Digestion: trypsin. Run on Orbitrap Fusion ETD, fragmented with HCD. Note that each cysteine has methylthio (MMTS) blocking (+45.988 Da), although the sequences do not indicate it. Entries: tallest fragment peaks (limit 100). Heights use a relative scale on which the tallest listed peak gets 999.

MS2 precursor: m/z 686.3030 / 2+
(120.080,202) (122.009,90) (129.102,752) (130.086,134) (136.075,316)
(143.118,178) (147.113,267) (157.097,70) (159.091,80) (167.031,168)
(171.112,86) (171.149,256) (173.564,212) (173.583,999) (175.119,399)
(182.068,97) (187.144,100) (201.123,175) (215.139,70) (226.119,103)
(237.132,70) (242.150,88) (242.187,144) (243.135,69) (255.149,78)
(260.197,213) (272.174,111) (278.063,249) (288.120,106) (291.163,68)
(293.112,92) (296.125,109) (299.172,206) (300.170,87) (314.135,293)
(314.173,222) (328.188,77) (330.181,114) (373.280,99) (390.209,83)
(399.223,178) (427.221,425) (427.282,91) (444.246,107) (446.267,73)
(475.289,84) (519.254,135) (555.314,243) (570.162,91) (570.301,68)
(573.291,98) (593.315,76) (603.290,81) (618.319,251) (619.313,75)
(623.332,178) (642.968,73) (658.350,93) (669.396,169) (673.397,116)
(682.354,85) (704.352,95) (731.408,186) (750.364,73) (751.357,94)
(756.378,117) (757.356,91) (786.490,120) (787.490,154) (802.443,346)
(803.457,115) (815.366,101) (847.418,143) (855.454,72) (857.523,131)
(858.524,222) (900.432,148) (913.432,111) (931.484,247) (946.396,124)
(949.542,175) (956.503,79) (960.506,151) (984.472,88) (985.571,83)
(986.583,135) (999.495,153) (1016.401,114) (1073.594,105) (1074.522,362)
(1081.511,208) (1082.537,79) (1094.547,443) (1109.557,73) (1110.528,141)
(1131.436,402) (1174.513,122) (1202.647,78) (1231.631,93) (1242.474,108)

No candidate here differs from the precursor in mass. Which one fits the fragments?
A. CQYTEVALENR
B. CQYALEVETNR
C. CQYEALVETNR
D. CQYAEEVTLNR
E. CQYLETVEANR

Choice C, CQYEALVETNR. In terms of matched b and y ions, the counts are 4 for A, 7 for B, 10 for C, 5 for D and 4 for E.

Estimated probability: 0.99
Ion assignments: {"a1": 122.009, "immonium Y": 136.075, "y1": 175.119, "b2": 278.063, "y3": 390.209, "y4": 519.254, "b4": 570.162, "y10-NH3++": 603.290, "y5": 618.319, "y6": 731.408, "y7": 802.443, "y8": 931.484, "y9": 1094.547}